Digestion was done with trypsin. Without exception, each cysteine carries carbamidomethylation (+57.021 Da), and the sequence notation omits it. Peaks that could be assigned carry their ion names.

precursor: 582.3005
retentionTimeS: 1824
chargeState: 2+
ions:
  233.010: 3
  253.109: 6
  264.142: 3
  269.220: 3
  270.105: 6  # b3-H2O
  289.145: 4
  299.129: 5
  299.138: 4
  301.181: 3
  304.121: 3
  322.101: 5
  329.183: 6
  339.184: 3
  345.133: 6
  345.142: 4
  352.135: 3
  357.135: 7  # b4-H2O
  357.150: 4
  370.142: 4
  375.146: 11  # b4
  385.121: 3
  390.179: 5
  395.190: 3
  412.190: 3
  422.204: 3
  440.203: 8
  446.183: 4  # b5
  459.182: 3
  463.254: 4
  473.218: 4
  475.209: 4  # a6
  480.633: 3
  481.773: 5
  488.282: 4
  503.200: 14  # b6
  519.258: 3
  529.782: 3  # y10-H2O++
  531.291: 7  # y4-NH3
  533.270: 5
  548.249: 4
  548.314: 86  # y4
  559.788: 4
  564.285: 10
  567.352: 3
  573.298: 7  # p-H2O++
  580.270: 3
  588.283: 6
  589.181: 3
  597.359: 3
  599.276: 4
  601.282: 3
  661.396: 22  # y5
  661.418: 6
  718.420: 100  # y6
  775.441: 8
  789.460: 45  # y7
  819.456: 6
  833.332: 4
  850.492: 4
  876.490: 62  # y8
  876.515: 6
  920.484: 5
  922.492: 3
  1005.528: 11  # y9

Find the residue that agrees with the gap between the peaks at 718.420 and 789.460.
The gap equals 71.040 and corresponds to alanine (A), which has a residue mass of 71.037.

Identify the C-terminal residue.
Arginine, written R.

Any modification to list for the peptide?
The answer is no.

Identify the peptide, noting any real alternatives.
#1 SAESAGLPLYR: confident, 99%

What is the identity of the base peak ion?
It is y6 at m/z 718.420: the last 6 residues (GLPLYR), charge 1+.

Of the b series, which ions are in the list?
b4, b5 and b6.